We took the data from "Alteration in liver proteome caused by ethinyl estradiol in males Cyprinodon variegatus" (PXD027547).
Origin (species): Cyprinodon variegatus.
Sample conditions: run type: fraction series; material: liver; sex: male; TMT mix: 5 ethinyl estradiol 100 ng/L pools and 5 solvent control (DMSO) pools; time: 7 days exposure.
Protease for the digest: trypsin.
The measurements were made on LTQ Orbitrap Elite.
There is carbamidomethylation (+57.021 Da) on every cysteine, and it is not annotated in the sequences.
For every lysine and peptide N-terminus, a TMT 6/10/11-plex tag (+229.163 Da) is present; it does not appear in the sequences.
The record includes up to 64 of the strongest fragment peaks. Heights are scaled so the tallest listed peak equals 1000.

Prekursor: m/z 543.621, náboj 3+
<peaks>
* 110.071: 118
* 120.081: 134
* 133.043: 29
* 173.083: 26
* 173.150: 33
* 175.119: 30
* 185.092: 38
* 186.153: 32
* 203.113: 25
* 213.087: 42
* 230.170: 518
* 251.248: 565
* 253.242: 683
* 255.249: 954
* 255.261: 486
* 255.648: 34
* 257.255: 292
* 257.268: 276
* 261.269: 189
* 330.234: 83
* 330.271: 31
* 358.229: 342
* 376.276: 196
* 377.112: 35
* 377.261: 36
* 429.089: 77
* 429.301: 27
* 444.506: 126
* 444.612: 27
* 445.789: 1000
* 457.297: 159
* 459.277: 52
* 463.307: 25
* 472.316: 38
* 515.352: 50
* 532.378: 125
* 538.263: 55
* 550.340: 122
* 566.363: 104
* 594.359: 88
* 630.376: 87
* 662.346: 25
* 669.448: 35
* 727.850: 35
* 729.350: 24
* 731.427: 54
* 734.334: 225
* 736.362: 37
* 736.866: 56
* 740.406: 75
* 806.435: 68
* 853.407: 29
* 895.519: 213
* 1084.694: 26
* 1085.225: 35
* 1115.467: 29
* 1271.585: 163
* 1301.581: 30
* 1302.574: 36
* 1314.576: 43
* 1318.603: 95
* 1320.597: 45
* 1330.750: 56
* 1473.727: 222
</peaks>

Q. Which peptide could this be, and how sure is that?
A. QTCDFTDRK
Estimated probability: 99%

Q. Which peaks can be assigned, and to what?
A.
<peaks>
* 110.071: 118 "?"
* 120.081: 134 "imm F"
* 133.043: 29 "imm C(cam)"
* 173.083: 26 "?"
* 173.150: 33 "?"
* 175.119: 30 "?"
* 185.092: 38 "?"
* 186.153: 32 "?"
* 203.113: 25 "?"
* 213.087: 42 "?"
* 230.170: 518 "whole tag"
* 251.248: 565 "?"
* 253.242: 683 "?"
* 255.249: 954 "?"
* 255.261: 486 "?"
* 255.648: 34 "?"
* 257.255: 292 "?"
* 257.268: 276 "?"
* 261.269: 189 "?"
* 330.234: 83 "a1"
* 330.271: 31 "?"
* 358.229: 342 "b1"
* 376.276: 196 "y1"
* 377.112: 35 "?"
* 377.261: 36 "?"
* 429.089: 77 "?"
* 429.301: 27 "?"
* 444.506: 126 "?"
* 444.612: 27 "?"
* 445.789: 1000 "?"
* 457.297: 159 "?"
* 459.277: 52 "b2"
* 463.307: 25 "?"
* 472.316: 38 "?"
* 515.352: 50 "y2-NH3"
* 532.378: 125 "y2"
* 538.263: 55 "?"
* 550.340: 122 "?"
* 566.363: 104 "?"
* 594.359: 88 "?"
* 630.376: 87 "y3-NH3"
* 662.346: 25 "?"
* 669.448: 35 "?"
* 727.850: 35 "?"
* 729.350: 24 "?"
* 731.427: 54 "y4-NH3"
* 734.334: 225 "b4"
* 736.362: 37 "?"
* 736.866: 56 "?"
* 740.406: 75 "?"
* 806.435: 68 "?"
* 853.407: 29 "?"
* 895.519: 213 "y5"
* 1084.694: 26 "?"
* 1085.225: 35 "?"
* 1115.467: 29 "?"
* 1271.585: 163 "?"
* 1301.581: 30 "?"
* 1302.574: 36 "?"
* 1314.576: 43 "?"
* 1318.603: 95 "?"
* 1320.597: 45 "?"
* 1330.750: 56 "?"
* 1473.727: 222 "?"
</peaks>

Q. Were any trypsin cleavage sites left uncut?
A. 1, located after R8.

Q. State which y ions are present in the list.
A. y1, y2 and y5.

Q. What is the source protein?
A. Cathepsin F (A0A3Q2DEW6), residues 351 to 359; it is shared, with other genes numbering 1.